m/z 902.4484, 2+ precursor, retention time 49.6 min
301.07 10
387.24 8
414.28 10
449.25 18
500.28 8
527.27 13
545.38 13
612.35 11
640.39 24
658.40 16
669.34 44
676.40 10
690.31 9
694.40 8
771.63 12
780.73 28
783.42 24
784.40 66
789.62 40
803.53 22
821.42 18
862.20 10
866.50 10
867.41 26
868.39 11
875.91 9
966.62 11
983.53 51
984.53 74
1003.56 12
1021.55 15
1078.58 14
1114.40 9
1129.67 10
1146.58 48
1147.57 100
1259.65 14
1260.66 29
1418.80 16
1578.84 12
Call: IIC(cam)GTLYVTNGYSGGTK
Assignment confidence: 0.99
Alternatives: none close
Modified residues: carbamidomethylation on C3
Calculated mass: 1802.8873 Da
Matched intensity: 49%
Cleavages seen: 9 of 16
Order taken from the database: G4-T5, V8-T9, S13-K17
Peak labels:
y10	983.53
y11	1146.58
y7	669.34
y15²⁺	789.62
y9-NH3	867.41
y8	783.42
b6-H2O	640.39
b7-H2O	803.53
b7	821.42
y5	449.25
b6	658.40
b9	1021.55
y12	1259.65
b5-H2O	527.27
b5	545.38
b9-H2O	1003.56
y9-NH3 13C	868.39
y6	612.35
y9-H2O	866.50
b3	387.24

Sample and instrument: Organisms in this study: Mus musculus and Rattus norvegicus. The sample: method: Orbitrap Elite, nanoLC-MS/MS, CID top-10, positive; genotype: wild type; treatment: affinity purification with anti-His-tag antibody. Digest: trypsin. Tandem mass spectra were obtained by CID. Fragment masses are of low resolution, good to about 0.5 m/z.